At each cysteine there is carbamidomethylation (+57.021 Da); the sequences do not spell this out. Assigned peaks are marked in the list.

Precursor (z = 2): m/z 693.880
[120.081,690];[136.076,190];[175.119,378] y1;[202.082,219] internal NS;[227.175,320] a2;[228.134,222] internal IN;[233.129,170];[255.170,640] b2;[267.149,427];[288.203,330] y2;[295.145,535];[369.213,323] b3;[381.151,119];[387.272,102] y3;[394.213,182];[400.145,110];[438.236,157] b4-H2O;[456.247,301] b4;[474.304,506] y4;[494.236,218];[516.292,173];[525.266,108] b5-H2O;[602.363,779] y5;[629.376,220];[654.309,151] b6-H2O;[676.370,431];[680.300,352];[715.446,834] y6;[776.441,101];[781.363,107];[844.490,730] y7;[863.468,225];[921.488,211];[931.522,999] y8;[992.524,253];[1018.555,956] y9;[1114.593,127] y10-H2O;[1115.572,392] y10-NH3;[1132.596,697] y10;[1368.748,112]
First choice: [Formyl]-LINSSEIQSVLR
ID confidence: 85%
Elemental formula: C59H103N17O21
Theoretical neutral mass: 1385.7514 Da
Matched intensity: 66%
From protein: Large ribosomal subunit protein uL4 C-terminal domain-containing protein (SMACR_02606, A0A8S9A057)
Residues: 288-299
Protein's organism: Sordaria macrospora

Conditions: Organism(s): Sordaria macrospora. Recorded for this sample: material: mycelium; medium: biomalt maize medium (BMM), liquid; time: 3 days growth; extract: anti-TagRFP-T pulldown, in-gel tryptic digest. Proteins were proteolysed with trypsin. The spectra were recorded on Q Exactive HF. These are deconvoluted peaks, so an ion of higher charge, the precursor included, can appear at its 1+ m/z.